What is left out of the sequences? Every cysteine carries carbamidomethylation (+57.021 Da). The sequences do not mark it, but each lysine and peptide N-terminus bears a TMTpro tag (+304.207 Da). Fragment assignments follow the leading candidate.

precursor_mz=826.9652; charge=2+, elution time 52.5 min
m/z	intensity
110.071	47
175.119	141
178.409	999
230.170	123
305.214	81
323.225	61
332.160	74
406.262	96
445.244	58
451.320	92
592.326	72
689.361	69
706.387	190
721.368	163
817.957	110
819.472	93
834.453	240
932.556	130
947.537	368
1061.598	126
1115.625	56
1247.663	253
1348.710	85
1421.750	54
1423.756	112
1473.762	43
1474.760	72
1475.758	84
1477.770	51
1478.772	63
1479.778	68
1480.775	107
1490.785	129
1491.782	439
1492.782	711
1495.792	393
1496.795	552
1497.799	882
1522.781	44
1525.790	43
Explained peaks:
mz,ion
947.537,b6
1247.663,y11
834.453,b5
706.387,y6
721.368,b4
175.119,y1
932.556,y8
1061.598,y9
817.957,prec-H2O²⁺
406.262,b1
819.472,y7
305.214,intact tag
332.160,int PAY
592.326,b3
689.361,y6-NH3
445.244,int LPAY
1115.625,b8
Possible peptides:
* TGEEILPAYLSR (0.99)
Modifications: only the fixed ones
Calculated monoisotopic mass: 1651.9106 Da
Mass error: +3.2 ppm
Backbone bonds with an ion: 7 of 11
Source protein: Ral GTPase-activating protein subunit beta (RALGAPB, Q86X10)
Order taken from the database: G2-E3, P7-A8, Y9-S11

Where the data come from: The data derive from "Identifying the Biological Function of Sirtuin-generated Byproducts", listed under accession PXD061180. This one is from Homo sapiens. The sample: strain: HCT116; material: cell lysate; extract: soluble fraction after 48-58 °C heat gradient; multiplexed treatments: water control, O-acetyl-ADP-ribose, ADP-ribose, nicotinamide, NAD, AMP (1 mM each). The digestion used trypsin. Instrument: Orbitrap Fusion Lumos; fragmentation: HCD.